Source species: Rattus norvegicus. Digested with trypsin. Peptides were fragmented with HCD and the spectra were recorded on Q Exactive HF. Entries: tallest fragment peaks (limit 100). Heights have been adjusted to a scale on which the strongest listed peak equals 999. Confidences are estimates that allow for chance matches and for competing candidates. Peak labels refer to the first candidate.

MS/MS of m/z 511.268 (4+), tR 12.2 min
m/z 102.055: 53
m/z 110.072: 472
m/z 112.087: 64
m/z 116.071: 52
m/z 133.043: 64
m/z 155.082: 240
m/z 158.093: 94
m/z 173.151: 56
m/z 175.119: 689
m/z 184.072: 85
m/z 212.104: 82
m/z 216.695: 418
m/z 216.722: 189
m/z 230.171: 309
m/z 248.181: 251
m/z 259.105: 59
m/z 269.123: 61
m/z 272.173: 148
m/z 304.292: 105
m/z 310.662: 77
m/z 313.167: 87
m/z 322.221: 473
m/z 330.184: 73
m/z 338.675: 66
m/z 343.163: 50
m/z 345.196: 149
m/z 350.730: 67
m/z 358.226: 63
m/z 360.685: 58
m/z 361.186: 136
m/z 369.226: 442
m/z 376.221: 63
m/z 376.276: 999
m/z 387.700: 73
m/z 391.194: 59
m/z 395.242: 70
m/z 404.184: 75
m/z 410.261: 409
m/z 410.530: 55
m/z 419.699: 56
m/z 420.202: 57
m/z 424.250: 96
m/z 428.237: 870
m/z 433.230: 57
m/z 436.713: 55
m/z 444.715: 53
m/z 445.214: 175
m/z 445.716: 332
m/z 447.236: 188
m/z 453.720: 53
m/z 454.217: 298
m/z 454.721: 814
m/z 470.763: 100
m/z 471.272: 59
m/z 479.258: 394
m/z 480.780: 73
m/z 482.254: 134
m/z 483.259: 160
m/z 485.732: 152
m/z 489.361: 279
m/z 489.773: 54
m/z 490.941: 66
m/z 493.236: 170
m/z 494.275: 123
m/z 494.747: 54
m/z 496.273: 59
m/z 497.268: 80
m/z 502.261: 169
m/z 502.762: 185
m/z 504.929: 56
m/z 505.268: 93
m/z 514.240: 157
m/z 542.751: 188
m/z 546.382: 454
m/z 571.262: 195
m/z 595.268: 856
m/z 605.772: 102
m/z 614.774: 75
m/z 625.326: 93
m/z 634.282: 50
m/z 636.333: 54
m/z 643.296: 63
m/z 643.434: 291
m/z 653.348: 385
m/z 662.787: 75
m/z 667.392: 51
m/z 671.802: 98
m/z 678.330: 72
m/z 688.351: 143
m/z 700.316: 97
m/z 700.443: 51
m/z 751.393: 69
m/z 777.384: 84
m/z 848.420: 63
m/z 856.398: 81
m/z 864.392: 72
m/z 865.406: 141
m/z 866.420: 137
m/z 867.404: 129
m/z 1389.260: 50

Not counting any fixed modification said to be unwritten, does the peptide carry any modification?
Yes, it has a TMT 6/10/11-plex tag on the N-terminus and a TMT 6/10/11-plex tag on K21.

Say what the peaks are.
376.276 = y1, 322.221 = y4++, 110.072 = H immonium, 546.382 = y3, 230.171 = whole tag, 643.434 = y4, 489.361 = y2, 571.262 = b13++, 542.751 = b12++, 514.240 = b11++, 485.732 = b10++, 605.772 = b14-H2O++, 671.802 = b16++, 700.316 = b17++, 424.250 = b2, 625.326 = b5, 313.167 = b5++, 212.104 = GGP internal, 856.398 = b8, 614.774 = b14++, 662.787 = b16-H2O++, 350.730 = y5++, 643.296 = b15++, 269.123 = GGGP internal, 471.272 = y9-NH3++, 259.105 = SGGG internal, 391.194 = b7-H2O++, 420.202 = b8-H2O++ isotope, 419.699 = b8-H2O++, 700.443 = y5, 634.282 = b15-H2O++

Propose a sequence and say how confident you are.
(tmt)-GHSGGSSGGGGGGSGGGPGIK(tmt), 99%